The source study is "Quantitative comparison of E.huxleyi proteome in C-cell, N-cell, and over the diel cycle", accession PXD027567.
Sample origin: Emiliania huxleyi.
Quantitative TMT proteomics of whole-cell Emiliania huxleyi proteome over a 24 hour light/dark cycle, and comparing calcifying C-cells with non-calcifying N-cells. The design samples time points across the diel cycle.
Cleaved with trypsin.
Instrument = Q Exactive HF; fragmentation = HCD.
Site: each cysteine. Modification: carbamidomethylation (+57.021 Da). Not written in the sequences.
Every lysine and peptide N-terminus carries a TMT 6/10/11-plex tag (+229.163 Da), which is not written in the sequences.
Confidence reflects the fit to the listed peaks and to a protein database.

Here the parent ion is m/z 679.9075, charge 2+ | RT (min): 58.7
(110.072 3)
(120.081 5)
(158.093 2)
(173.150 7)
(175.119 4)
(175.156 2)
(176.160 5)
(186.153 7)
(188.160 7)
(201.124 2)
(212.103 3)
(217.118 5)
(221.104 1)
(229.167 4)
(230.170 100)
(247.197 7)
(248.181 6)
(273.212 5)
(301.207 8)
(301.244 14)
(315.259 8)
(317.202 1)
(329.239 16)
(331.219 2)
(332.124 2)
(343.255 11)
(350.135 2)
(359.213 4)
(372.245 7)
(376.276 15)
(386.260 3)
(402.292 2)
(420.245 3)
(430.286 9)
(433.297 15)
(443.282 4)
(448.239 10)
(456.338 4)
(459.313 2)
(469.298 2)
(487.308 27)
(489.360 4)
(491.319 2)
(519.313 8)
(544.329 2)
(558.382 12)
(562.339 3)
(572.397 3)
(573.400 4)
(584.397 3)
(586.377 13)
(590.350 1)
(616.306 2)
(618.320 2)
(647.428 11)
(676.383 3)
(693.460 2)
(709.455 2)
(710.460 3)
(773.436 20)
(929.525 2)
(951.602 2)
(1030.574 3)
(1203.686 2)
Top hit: VTGVPNEGK (0.99)
PTMs: only the fixed ones
Mass error: +2.5 ppm
Explained intensity: 57%
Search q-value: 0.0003
Precursor neutral mass: 1357.800 Da
Residues whose order the peaks leave open: none
Labelled peaks:
intact tag: 230.170
b3: 487.308
y5: 773.436
b1: 329.239
y1: 376.276
y2: 433.297
a1: 301.244
b4: 586.377
a4: 558.382
b2: 430.286
y8: 1030.574
y3: 562.339
y4: 676.383
b3-H2O: 469.298
y7: 929.525
a3: 459.313
y3-H2O: 544.329
a2: 402.292